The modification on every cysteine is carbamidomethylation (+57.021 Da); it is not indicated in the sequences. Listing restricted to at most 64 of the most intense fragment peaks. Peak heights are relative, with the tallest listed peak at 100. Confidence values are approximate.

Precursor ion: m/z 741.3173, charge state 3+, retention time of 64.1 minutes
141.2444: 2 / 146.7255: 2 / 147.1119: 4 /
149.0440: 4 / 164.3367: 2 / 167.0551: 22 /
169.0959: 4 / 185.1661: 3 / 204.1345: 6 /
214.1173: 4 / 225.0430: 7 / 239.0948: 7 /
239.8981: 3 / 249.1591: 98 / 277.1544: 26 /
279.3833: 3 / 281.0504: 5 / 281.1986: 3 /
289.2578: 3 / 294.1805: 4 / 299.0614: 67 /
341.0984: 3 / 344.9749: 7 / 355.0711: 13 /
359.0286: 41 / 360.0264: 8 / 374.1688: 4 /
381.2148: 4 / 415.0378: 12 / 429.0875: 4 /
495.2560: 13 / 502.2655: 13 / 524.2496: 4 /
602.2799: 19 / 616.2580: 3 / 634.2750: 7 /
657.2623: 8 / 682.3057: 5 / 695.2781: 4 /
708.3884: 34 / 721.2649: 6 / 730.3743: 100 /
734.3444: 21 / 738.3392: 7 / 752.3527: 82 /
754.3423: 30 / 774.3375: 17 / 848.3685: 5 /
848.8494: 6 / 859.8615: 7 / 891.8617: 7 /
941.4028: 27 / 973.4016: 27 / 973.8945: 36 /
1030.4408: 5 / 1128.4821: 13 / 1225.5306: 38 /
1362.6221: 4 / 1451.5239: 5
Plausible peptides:
1. YLYSM(+15.99)GEHPSTSDQDNSFK, very high
PTMs: oxidation on M5 | Molecular formula: C95H136N24O36S | Calculated mass: 2220.9270 Da | Precursor error: +1.4 ppm | Backbone bonds with an ion: 9 of 18 | Organism: Escherichia coli | Measured neutral mass: 2220.930 Da | Order not shown by the fragments: Y1-L2, S4-H8, S10-D13, Q14-D15
Matched peaks:
m/z 147.1119: y1
m/z 294.1805: y2
m/z 381.2148: y3
m/z 495.2560: y4
m/z 738.3392: y6
m/z 1128.4821: y10
m/z 1225.5306: y11
m/z 891.8617: y16^2
m/z 973.4016: y17^2
m/z 277.1544: b2
m/z 859.8615: y16-CH4SO^2
m/z 941.4028: y17-CH4SO^2
m/z 249.1591: a2
m/z 616.2580: int. PSTSDQ
m/z 973.8945: y17^2 13C

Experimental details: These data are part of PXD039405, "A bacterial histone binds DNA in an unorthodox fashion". Experimental condition: organism: Bdellovibrio bacteriovorus; material: cells; extract: whole cell extract; method: Q Exactive, HCD, 120 min gradient. The proteins were cleaved with trypsin. Fragmented by HCD.